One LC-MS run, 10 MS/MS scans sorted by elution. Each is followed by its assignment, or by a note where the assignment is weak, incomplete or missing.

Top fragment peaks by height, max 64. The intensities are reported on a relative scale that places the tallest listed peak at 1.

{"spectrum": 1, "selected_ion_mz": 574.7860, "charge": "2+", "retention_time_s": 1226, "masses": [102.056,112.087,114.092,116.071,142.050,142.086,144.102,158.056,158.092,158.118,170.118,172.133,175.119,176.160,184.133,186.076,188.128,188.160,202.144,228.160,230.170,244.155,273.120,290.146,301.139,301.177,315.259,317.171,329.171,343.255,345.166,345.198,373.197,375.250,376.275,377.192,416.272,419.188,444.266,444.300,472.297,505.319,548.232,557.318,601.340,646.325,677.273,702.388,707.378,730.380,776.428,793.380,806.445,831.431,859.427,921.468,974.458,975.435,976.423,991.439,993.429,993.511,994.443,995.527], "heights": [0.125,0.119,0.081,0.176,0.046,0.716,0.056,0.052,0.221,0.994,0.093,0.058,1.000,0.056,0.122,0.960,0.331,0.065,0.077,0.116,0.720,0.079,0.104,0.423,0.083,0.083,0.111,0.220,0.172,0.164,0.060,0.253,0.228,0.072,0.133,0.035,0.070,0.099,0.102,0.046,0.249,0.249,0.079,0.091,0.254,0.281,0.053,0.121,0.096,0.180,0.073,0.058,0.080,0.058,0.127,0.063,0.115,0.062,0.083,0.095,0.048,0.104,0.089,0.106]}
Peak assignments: {"175.12": "y1", "290.15": "y2", "419.19": "y3", "548.23": "y4", "677.27": "y5", "343.26": "b1", "472.30": "b2", "601.34": "b3", "730.38": "b4", "859.43": "b5", "974.46": "b6", "158.09": "y1-NH3", "273.12": "y2-NH3", "315.26": "a1", "444.30": "a2", "702.39": "a4", "831.43": "a5", "102.06": "imm(E)", "112.09": "imm(R-NH3)", "230.17": "intact tag"}
Assignment: (tmt)-LEEEEDR
Confidence: 0.99
Other candidates: none
PTMs: a TMT 6/10/11-plex tag on the N-terminus; Chemical formula: C44[13C]4H78N11[15N]O20; Share of listed intensity explained: 38%; Precursor neutral mass: 1147.557 Da; Residues whose order the peaks leave open: none

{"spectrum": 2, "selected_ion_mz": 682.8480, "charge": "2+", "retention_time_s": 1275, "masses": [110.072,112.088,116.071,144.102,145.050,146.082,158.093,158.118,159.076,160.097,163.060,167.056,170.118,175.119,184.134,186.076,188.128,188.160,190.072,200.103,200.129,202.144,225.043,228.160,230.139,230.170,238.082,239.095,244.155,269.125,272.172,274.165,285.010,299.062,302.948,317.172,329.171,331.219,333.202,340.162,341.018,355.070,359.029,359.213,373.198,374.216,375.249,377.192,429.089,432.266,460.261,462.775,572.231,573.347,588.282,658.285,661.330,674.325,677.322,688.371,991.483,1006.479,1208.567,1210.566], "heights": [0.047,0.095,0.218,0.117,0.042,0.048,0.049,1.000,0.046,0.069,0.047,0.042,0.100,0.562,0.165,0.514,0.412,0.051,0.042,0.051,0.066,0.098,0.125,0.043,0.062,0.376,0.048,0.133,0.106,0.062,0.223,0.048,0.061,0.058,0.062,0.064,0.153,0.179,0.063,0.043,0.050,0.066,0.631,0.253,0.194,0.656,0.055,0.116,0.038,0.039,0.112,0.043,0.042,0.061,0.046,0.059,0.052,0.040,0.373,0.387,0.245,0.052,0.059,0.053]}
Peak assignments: {"175.12": "y1", "374.22": "y3", "677.32": "y6", "1006.48": "y9", "359.21": "b1", "460.26": "b2", "573.35": "b3", "688.37": "b4", "991.48": "b7", "158.09": "y1-NH3", "331.22": "a1", "432.27": "a2", "112.09": "imm(R-NH3)", "230.17": "intact tag"}
Assignment: (tmt)-ETLDTSDAQR
Confidence: 0.99
Other candidates: none
PTMs: a TMT 6/10/11-plex tag on the N-terminus; Chemical formula: C52[13C]4H94N15[15N]O23; Share of listed intensity explained: 36%; From protein: Transforming, acidic coiled-coil containing protein 2 (Tacc2, E9Q8T1); Taxon: Mus musculus; Precursor neutral mass: 1363.681 Da; Residues whose order the peaks leave open: T5-D7, A8-Q9

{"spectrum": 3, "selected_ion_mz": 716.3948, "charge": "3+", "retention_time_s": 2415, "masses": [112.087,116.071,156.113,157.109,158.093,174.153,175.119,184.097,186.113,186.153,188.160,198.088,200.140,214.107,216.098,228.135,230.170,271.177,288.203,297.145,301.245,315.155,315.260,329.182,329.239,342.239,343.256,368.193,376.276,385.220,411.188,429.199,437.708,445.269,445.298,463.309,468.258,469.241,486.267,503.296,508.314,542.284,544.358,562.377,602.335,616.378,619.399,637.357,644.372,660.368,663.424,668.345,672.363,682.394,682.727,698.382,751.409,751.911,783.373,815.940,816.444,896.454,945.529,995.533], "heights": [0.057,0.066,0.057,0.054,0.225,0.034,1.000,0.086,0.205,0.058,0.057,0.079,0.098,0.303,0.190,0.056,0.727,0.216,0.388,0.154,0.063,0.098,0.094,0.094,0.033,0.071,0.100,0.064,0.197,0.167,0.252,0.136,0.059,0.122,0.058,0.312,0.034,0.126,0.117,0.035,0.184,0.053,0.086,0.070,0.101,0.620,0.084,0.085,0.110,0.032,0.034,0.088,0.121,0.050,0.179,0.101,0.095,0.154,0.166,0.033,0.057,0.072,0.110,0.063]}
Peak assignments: nothing assigned
Assignment: unassigned
Precursor neutral mass: 2146.163 Da

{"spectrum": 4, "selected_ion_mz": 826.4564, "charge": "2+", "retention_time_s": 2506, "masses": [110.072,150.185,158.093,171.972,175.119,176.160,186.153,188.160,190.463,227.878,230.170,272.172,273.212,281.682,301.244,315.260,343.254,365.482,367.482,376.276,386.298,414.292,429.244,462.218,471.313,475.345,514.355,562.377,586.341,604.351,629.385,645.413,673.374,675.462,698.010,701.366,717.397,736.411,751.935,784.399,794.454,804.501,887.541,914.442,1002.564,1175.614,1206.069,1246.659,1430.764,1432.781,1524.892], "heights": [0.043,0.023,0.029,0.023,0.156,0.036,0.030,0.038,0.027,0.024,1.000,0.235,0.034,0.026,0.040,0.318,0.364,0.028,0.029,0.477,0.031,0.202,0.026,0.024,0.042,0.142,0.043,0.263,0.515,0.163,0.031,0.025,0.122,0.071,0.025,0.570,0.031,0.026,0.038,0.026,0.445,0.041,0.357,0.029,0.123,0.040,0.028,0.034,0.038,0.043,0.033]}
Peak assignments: {"376.28": "y1", "475.35": "y2", "562.38": "y3", "675.46": "y4", "804.50": "y5", "343.25": "b1", "414.29": "b2", "471.31": "b3", "586.34": "b4", "701.37": "b5", "887.54": "y6-CH4SO", "1002.56": "y7-CH4SO", "784.40": "b6-CH4SO", "315.26": "a1", "386.30": "a2", "673.37": "a5", "794.45": "precursor-CH4SO++", "230.17": "intact tag"}
Assignment: (tmt)-LAGDDM(ox)EISVK(tmt)
Confidence: 0.99
Other candidates: none
PTMs: a TMT 6/10/11-plex tag on the N-terminus, oxidation on M6 and a TMT 6/10/11-plex tag on K11; Chemical formula: C65[13C]8H124N14[15N]2O24S; Share of listed intensity explained: 77%; From protein: Calpain-1 catalytic subunit (Capn1, O35350); Taxon: Mus musculus; Precursor neutral mass: 1650.898 Da; Residues whose order the peaks leave open: none

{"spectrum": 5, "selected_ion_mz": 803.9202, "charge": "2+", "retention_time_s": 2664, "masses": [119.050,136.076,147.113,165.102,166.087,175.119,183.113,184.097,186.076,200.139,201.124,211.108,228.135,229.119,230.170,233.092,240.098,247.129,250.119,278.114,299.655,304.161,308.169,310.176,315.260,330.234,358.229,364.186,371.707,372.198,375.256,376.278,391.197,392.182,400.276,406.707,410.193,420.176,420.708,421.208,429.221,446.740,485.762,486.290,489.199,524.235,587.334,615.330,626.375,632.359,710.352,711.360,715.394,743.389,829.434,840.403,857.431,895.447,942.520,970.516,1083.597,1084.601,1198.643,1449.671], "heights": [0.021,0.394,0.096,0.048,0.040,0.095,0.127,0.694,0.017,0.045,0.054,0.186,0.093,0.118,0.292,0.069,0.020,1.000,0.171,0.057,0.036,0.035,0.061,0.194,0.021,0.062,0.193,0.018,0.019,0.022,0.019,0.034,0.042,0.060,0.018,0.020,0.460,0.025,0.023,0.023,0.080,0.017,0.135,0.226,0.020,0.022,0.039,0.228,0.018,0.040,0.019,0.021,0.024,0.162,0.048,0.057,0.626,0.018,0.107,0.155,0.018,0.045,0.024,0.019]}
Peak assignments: nothing assigned
Assignment: unidentified
Precursor neutral mass: 1605.826 Da

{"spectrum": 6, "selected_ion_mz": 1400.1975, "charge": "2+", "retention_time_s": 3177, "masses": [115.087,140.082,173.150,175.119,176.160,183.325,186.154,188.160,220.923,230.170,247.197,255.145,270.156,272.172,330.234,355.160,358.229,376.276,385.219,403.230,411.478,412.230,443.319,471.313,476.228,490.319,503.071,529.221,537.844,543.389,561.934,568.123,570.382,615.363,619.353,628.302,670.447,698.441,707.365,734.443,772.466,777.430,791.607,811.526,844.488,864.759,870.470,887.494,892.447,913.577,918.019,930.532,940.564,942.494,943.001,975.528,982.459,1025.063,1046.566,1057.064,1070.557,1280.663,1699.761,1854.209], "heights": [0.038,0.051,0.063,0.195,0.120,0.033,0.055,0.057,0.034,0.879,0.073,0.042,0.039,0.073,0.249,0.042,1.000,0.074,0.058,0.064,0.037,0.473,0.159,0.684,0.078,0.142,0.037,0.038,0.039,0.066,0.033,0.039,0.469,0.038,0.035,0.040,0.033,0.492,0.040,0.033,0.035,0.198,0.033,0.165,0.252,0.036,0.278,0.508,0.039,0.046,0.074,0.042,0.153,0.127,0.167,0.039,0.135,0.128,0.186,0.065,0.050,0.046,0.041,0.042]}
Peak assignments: {"175.12": "y1", "272.17": "y2", "476.23": "y4", "358.23": "b1", "471.31": "b2", "570.38": "b3", "698.44": "b4", "811.53": "b5", "940.56": "b6", "255.15": "y2-NH3", "412.23": "y4-CH4SO", "982.46": "y10-CH4SO", "628.30": "y12-NH3++", "330.23": "a1", "443.32": "a2", "670.45": "a4", "355.16": "internal PAGE", "230.17": "intact tag"}
Assignment: (tmt)-QLVQLEPSC(cam)GDALLPAGETDGM(ox)PR
Confidence: 0.90
Other candidates: none
PTMs: a TMT 6/10/11-plex tag on the N-terminus, carbamidomethylation on C9 and oxidation on M22; Chemical formula: C115[13C]4H196N31[15N]O41S2; Share of listed intensity explained: 59%; From protein: Transforming, acidic coiled-coil containing protein 2 (Tacc2, E9Q8T1); Taxon: Mus musculus; Precursor neutral mass: 2798.380 Da; Residues whose order the peaks leave open: P7-D20, G21-M22

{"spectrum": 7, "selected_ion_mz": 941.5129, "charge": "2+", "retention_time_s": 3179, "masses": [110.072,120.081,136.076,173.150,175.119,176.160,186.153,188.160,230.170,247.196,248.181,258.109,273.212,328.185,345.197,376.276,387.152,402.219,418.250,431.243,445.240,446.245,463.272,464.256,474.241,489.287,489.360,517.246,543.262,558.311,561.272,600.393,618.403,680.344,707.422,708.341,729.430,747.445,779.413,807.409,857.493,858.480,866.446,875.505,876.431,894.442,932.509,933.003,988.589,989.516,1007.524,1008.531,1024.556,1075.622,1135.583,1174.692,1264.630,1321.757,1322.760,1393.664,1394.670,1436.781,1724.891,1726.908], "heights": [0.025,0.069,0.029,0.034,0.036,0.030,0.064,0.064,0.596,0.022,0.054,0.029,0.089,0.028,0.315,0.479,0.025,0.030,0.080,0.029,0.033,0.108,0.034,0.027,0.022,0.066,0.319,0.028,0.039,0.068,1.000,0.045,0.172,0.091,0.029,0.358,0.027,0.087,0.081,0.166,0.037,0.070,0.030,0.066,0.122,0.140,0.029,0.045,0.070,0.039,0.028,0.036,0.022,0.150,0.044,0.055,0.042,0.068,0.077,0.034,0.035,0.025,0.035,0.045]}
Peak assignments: {"376.28": "y1", "489.36": "y2", "618.40": "y3", "747.45": "y4", "875.51": "y5", "988.59": "y6", "1075.62": "y7", "1174.69": "y8", "1321.76": "y9", "1436.78": "y10", "345.20": "b1", "446.25": "b2", "561.27": "b3", "708.34": "b4", "807.41": "b5", "894.44": "b6", "1007.52": "b7", "1135.58": "b8", "1264.63": "b9", "1393.66": "b10", "600.39": "y3-H2O", "729.43": "y4-H2O", "857.49": "y5-H2O", "858.48": "y5-NH3", "543.26": "b3-H2O", "876.43": "b6-H2O", "989.52": "b7-H2O", "418.25": "a2", "680.34": "a4", "779.41": "a5", "866.45": "a6", "932.51": "precursor-H2O++", "933.00": "precursor-NH3++", "258.11": "internal QE", "387.15": "internal QEE", "120.08": "imm(F)", "230.17": "intact tag", "1008.53": "b7 iso1", "1322.76": "y9 iso1", "1394.67": "b10 iso1"}
Assignment: (tmt)-DTDFVSLQEELK(tmt)
Confidence: 0.99
Other candidates: none
PTMs: a TMT 6/10/11-plex tag on the N-terminus and a TMT 6/10/11-plex tag on K12; Chemical formula: C78[13C]8H138N16[15N]2O28; Share of listed intensity explained: 85%; From protein: Sarcolemmal membrane-associated protein (Slmap, Q3URD3); Taxon: Mus musculus; Precursor neutral mass: 1881.011 Da; Residues whose order the peaks leave open: none

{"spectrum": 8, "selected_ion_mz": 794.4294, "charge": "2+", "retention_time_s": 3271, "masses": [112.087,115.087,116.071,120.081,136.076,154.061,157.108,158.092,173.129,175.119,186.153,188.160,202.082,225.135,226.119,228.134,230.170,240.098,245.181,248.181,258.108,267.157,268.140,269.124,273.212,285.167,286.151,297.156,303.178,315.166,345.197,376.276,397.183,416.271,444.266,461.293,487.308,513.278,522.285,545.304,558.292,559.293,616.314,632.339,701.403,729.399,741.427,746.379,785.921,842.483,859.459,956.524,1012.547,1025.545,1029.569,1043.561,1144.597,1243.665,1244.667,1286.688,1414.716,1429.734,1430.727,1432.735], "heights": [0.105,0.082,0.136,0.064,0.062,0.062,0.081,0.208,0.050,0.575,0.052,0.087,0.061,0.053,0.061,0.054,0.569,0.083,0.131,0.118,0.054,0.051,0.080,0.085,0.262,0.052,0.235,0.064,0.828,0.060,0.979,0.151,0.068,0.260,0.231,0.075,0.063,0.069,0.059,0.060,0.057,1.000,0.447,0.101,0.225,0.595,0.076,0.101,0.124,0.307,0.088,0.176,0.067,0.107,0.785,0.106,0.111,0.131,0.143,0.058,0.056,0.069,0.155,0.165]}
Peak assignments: {"175.12": "y1", "303.18": "y2", "545.30": "y4", "632.34": "y5", "746.38": "y6", "859.46": "y7", "1029.57": "y9", "1144.60": "y10", "1243.67": "y11", "345.20": "b1", "444.27": "b2", "559.29": "b3", "616.31": "b4", "729.40": "b5", "842.48": "b6", "956.52": "b7", "1043.56": "b8", "157.11": "y1-H2O", "158.09": "y1-NH3", "285.17": "y2-H2O", "286.15": "y2-NH3", "1012.55": "y9-NH3", "1025.55": "b8-H2O", "416.27": "a2", "701.40": "a5", "785.92": "precursor-NH3++", "202.08": "internal NS", "228.13": "internal LN", "240.10": "internal EQ-H2O", "258.11": "internal EQ", "297.16": "internal LNS-H2O", "315.17": "internal LNS", "112.09": "imm(R-NH3)", "230.17": "intact tag", "1244.67": "y11 iso1"}
Assignment: (tmt)-DVDGLLNSLEQR
Confidence: 0.99
Other candidates: none
PTMs: a TMT 6/10/11-plex tag on the N-terminus; Chemical formula: C64[13C]4H115N18[15N]O24; Share of listed intensity explained: 78%; From protein: A-kinase anchor protein 9 (Akap9, Q70FJ1); Taxon: Mus musculus; Precursor neutral mass: 1586.844 Da; Residues whose order the peaks leave open: L9-E10

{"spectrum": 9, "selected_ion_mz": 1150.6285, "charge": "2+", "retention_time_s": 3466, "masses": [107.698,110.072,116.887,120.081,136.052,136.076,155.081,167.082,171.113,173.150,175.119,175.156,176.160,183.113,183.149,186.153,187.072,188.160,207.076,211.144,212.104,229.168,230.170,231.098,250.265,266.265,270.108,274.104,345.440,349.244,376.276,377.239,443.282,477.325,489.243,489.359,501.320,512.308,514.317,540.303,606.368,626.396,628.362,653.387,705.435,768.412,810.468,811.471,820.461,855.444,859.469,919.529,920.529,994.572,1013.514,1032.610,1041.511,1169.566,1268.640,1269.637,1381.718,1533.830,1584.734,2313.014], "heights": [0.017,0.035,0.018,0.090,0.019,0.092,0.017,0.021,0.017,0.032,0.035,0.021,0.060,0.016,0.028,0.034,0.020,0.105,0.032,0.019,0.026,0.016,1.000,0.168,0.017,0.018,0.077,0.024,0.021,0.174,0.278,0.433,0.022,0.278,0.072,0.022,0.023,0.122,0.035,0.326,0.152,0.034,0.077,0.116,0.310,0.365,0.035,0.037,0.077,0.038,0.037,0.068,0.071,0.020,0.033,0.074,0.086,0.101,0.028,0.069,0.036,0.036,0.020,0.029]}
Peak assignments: {"376.28": "y1", "477.33": "y2", "606.37": "y3", "705.44": "y4", "820.46": "y5", "919.53": "y6", "1032.61": "y7", "377.24": "b1", "540.30": "b2", "653.39": "b3", "768.41": "b4", "855.44": "b5", "1041.51": "b7", "1169.57": "b8", "1268.64": "b9", "1381.72": "b10", "349.24": "a1", "512.31": "a2", "1013.51": "a7", "187.07": "internal GE", "231.10": "internal ET", "274.10": "internal SGE", "120.08": "imm(F)", "136.08": "imm(Y)", "230.17": "intact tag", "920.53": "y6 iso1"}
Assignment: (tmt)-FYLDSGEQVLVDVETK(tmt)
Confidence: 0.99
Other candidates: none
PTMs: a TMT 6/10/11-plex tag on the N-terminus and a TMT 6/10/11-plex tag on K16; Chemical formula: C99[13C]8H168N20[15N]2O33; Share of listed intensity explained: 78%; From protein: Small ribosomal subunit protein mS25 (Mrps25, Q9D125); Taxon: Mus musculus; Precursor neutral mass: 2299.242 Da; Residues whose order the peaks leave open: G6-E7

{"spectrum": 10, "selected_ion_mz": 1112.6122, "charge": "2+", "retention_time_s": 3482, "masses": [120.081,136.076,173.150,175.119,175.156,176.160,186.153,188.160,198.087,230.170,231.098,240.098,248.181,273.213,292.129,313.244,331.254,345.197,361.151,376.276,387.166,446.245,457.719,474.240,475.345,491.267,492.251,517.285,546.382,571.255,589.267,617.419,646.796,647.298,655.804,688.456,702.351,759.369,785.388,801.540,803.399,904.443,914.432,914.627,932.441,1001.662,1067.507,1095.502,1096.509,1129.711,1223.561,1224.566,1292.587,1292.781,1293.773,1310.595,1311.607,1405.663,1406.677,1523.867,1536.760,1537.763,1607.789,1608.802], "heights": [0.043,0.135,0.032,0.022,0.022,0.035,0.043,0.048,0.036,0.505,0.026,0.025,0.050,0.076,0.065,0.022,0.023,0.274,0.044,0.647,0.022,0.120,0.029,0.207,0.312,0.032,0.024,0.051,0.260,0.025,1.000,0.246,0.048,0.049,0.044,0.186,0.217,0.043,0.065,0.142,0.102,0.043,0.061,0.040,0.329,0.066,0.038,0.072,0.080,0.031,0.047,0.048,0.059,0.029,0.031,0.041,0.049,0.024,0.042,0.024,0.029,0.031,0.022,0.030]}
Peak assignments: {"376.28": "y1", "475.35": "y2", "546.38": "y3", "617.42": "y4", "688.46": "y5", "801.54": "y6", "914.63": "y7", "1001.66": "y8", "1129.71": "y9", "1292.78": "y10", "345.20": "b1", "474.24": "b2", "589.27": "b3", "702.35": "b4", "803.40": "b5", "932.44": "b6", "1095.50": "b7", "1223.56": "b8", "1310.60": "b9", "1536.76": "b11", "1607.79": "b12", "571.26": "b3-H2O", "785.39": "b5-H2O", "914.43": "b6-H2O", "1292.59": "b9-H2O", "1405.66": "b10-H2O", "446.25": "a2", "904.44": "a6", "1067.51": "a7", "231.10": "internal TE", "292.13": "internal YQ", "136.08": "imm(Y)", "230.17": "intact tag", "1096.51": "b7 iso1", "1224.57": "b8 iso1", "1311.61": "b9 iso1", "1537.76": "b11 iso1", "1608.80": "b12 iso1"}
Assignment: (tmt)-DEDITEYQSILAAAVK(tmt)
Confidence: 0.99
Other candidates: none
PTMs: a TMT 6/10/11-plex tag on the N-terminus and a TMT 6/10/11-plex tag on K16; Chemical formula: C93[13C]8H164N20[15N]2O33; Share of listed intensity explained: 86%; From protein: Glutathione S-transferase kappa 1 (Gstk1, Q9DCM2); Taxon: Mus musculus; Precursor neutral mass: 2223.210 Da; Residues whose order the peaks leave open: none

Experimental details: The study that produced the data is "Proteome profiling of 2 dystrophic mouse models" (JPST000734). Organism(s): Mus musculus. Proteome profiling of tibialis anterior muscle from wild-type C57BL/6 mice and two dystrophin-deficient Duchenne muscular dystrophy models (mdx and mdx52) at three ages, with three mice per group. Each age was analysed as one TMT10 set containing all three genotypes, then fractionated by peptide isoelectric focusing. Recorded for this sample: strain: C57BL/6 background; material: tibialis anterior muscle; health: mixed: healthy and Duchenne muscular dystrophy models; time: 80 weeks of age; multiplexed genotypes: wild type, mdx, mdx52 (3 mice each); fraction: IEF fraction 10. Peptides were produced with trypsin as the protease. Spectra were acquired by HCD fragmentation; the instrument was Q Exactive.